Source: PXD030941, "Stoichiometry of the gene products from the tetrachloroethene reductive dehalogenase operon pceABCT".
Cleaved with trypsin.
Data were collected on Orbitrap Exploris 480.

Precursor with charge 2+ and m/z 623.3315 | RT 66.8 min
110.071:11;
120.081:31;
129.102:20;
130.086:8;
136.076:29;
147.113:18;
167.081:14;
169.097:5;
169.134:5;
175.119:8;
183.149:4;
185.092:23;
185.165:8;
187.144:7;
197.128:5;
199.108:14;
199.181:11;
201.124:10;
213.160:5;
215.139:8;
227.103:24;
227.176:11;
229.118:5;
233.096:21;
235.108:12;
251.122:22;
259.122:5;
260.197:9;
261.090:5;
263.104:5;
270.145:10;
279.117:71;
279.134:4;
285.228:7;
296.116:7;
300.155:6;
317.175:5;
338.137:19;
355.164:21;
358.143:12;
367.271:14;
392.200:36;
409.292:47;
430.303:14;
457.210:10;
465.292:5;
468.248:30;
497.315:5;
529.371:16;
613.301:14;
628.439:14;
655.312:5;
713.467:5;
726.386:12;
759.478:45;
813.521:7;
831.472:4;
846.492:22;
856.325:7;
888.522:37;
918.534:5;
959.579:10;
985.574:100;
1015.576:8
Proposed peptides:
#1 EMPEMVVGIIK (confidence 99%)
Matched intensity: 34%
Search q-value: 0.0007
Precursor neutral mass: 1244.648 Da
Explained peaks: 129.102 = y1-H2O+, 130.086 = y1-NH3+, 147.113 = y1+, 233.096 = a2+, 260.197 = y2+, 261.090 = b2+, 358.143 = b3+, 430.303 = y4+, 457.210 = internal PEMV, 529.371 = y5+, 613.301 = internal PEMVVG, 628.439 = y6+, 759.478 = y7+, 888.522 = y8+, 985.574 = y9+